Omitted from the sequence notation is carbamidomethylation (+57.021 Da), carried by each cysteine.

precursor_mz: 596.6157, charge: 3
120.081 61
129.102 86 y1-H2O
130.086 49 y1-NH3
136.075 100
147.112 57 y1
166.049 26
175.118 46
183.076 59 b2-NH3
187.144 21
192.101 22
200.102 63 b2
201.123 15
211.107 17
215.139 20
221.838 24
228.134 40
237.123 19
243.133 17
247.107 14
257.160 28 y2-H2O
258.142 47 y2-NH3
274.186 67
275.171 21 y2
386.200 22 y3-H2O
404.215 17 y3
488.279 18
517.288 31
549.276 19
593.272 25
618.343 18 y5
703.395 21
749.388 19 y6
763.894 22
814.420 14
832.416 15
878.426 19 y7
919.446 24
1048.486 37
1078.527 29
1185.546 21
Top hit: AQMQNHSLEMTLEQK (high)
PTMs: none | Molecular formula: C73H122N22O26S2 | Mass error: -5.0 ppm | Matched intensity: 39% | Backbone bonds with an ion: 7 of 14 | Neutral mass: 1786.825 Da | Residues the ladder does not order: A1-Q2, M3-L8, T11-L12

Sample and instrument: Species of origin: Mus musculus. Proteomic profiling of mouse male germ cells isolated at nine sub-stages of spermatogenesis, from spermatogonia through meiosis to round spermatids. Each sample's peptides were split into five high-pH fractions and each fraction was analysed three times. Conditions of this sample: material: male germ cells; fraction: fraction 1. The protein sample was treated with trypsin for digestion. Acquisition: HCD on Q Exactive HF.